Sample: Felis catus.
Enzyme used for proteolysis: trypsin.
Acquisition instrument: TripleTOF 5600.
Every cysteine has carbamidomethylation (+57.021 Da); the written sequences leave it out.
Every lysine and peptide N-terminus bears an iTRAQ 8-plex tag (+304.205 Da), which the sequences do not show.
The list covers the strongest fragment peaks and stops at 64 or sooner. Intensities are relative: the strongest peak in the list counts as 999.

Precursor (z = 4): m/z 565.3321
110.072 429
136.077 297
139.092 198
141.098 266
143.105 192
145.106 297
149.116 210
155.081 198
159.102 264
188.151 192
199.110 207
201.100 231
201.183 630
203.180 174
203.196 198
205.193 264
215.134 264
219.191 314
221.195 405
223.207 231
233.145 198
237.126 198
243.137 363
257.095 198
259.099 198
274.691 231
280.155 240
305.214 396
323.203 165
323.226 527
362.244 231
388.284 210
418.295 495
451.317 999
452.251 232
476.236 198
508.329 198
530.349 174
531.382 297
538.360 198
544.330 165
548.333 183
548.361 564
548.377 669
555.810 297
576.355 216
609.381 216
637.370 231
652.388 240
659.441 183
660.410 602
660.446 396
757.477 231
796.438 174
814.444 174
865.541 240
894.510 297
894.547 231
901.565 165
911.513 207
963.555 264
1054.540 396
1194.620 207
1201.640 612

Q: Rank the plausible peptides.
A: LLEPHCFPLSLVPK (prob. 99%)

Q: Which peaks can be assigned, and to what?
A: 451.32 -> y1, 548.38 -> y2, 274.69 -> y2²⁺, 418.30 -> b1, 531.38 -> b2, 660.41 -> b3, 757.48 -> b4, 894.55 -> b5, 1201.64 -> b7, 110.07 -> imm H, 305.21 -> whole tag

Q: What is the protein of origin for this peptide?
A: Complement component C7 (C7, A0ABI7YWA4), residues 605 to 618.

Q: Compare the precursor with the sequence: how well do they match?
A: Theory gives m/z 565.3352; the error is then -5.5 ppm.

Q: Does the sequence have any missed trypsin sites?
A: Missed cleavages: none.